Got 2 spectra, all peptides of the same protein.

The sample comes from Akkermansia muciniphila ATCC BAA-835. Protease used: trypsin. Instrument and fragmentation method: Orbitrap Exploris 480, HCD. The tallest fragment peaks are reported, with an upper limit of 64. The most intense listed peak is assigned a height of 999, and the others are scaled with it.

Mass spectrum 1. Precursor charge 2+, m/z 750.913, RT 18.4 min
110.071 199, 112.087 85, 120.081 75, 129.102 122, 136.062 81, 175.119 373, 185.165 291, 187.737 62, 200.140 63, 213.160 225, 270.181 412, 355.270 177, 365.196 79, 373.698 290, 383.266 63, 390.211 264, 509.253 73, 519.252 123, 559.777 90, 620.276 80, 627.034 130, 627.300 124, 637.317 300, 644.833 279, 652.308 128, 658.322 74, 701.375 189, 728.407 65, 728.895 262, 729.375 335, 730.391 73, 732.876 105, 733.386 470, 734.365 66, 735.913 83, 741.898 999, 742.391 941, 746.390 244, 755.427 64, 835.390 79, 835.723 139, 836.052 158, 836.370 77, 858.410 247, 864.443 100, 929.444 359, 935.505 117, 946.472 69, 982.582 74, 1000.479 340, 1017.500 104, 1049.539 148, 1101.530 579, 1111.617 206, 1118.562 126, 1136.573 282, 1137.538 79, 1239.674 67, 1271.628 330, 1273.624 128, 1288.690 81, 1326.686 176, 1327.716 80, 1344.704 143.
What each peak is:
y1 175.119
y3 390.211
y4 519.252
y6 746.390
y8 946.472
y9 1017.500
y9^2 509.253
y10 1118.562
y10^2 559.777
y12^2 644.833
y13^2 701.375
b2 213.160
b3 270.181
b4 383.266
b8 755.427
b10 982.582
b11 1111.617
b12 1239.674
b13 1326.686
y5-17 658.322
y6-17 729.375
y7-17 858.410
y8-17 929.444
y9-17 1000.479
y10-17 1101.530
y12-17 1271.628
a2 185.165
a4 355.270
parent-18^2 741.898
parent-17^2 742.391
imm. R-17 112.087
Interpretation: VLGLTAAEAREQSR, confident
Likely also present: QVHSNAIVFGGTDR [z=2] - y6 652.308, y10 1049.539, y11 1136.573, y12 1273.624

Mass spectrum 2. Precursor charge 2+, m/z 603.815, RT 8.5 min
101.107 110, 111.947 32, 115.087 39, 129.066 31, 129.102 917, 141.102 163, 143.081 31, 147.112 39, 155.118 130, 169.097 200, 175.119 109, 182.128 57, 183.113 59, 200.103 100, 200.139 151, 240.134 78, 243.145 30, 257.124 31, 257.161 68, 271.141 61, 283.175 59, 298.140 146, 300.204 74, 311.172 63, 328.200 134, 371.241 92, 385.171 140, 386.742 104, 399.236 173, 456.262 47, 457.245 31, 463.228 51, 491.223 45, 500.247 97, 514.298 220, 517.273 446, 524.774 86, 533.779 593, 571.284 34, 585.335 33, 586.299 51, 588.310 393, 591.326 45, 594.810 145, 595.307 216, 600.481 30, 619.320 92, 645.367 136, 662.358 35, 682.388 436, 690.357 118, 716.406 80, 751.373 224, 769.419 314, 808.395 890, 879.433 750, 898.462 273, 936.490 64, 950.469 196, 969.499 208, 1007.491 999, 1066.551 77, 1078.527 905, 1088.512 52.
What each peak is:
y1 175.119
y5 517.273
y6 588.310
y7 751.373
y8 808.395
y9 879.433
y10 950.469
y11 1007.491
y12 1078.527
b2 200.139
b3 257.161
b4 328.200
b5 399.236
b7 619.320
b8 690.357
y5-17 500.247
y6-17 571.284
b2-18 182.128
b2-17 183.113
b3-17 240.134
b4-17 311.172
a1 101.107
a4 300.204
a5 371.241
a7 591.326
a8 662.358
parent-18^2 594.810
parent-17^2 595.307
AA-28 internal 115.087
AG internal 129.066
AP-28 internal 141.102
AA internal 143.081
AP internal 169.097
AGA internal 200.103
GAAG internal 257.124
AGAA internal 271.141
Interpretation: KAGAAGYAPSASR, confident

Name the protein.
Sel1 domain protein repeat-containing protein (Amuc_1976, B2UNS3).

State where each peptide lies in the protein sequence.
KAGAAGYAPSASR (269-281), VLGLTAAEAREQSR (292-305).

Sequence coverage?
They cover 27 of 362 residues (7%).